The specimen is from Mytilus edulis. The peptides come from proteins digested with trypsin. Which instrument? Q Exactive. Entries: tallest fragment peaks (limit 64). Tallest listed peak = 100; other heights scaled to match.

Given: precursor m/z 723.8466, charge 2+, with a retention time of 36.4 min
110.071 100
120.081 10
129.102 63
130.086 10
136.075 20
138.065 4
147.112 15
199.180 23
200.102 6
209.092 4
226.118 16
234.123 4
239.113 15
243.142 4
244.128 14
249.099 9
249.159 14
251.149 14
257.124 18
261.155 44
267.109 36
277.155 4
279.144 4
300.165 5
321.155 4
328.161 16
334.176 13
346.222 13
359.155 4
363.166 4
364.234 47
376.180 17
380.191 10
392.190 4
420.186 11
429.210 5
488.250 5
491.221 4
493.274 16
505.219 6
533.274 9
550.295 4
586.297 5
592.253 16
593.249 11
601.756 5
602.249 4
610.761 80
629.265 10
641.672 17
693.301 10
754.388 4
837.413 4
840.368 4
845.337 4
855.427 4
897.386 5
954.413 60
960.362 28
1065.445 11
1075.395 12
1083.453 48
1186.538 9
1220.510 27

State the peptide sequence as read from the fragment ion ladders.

The precursor at m/z 723.8466, charge 2+, has a neutral mass of 1445.679 Da.

y ions: C-terminus first, starting mass water plus a proton (19.018):
y1 147.112: +128.094 = K
y2 261.155: +114.043 = N
y3 376.180: +115.025 = D
y4 505.219: +129.039 = E
y5 592.253: +87.034 = S
y6 693.301: +101.048 = T
y7 840.368: +147.067 = F
y8 897.386: +57.018 = G
y9 954.413: +57.027 = G
y10 1083.453: +129.040 = E
y11 1220.510: +137.057 = H
Spacing between the final y ion and MH+: 226.18 = perhaps L/I + L/I

With a proton (1.007) as the starting point, the b ladder from the N-terminus reads:
b 364.234: +363.227 = a gap that this step does not resolve
b 493.274: +129.040 = E
b 550.295: +57.021 = G
b 754.388: +204.093 = maybe F + G; order not shown
b 855.427: +101.039 = T
b 1186.538: +331.111 = a gap that this step does not resolve
From the end of the b ladder to the whole peptide (MH+, less water): 242.14 = maybe E + L/I, or K + N; order not shown

Partial sequence: <226.18>HEGGFTSEDNK.

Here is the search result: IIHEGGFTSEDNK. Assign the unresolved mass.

226.18: II, 226.168 by calculation
The whole peptide comes to 1445.679 Da, against 1445.679 measured.

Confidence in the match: 0.99
Assigned peaks: imm. H = 110.071, imm. F = 120.081, y1-H2O = 129.102, y1-NH3 = 130.086, y1 = 147.112, a2 = 199.180, internal HE-CO = 239.113, y2-H2O = 243.142, y2-NH3 = 244.128, internal HE-H2O = 249.099, internal IH = 251.149, y2 = 261.155, internal HE = 267.109, b3-H2O = 346.222, y3-NH3 = 359.155, internal GGFT = 363.166, b3 = 364.234, y3 = 376.180, internal IHE = 380.191, b4 = 493.274, y4 = 505.219, b5 = 550.295, y5 = 592.253, y11-H2O²⁺ = 601.756, y11-NH3²⁺ = 602.249, y11²⁺ = 610.761, y6 = 693.301, b7 = 754.388, b8-H2O = 837.413, y7 = 840.368, b8 = 855.427, y8 = 897.386, y9 = 954.413, y10-H2O = 1065.445, y10 = 1083.453, b11 = 1186.538, y11 = 1220.510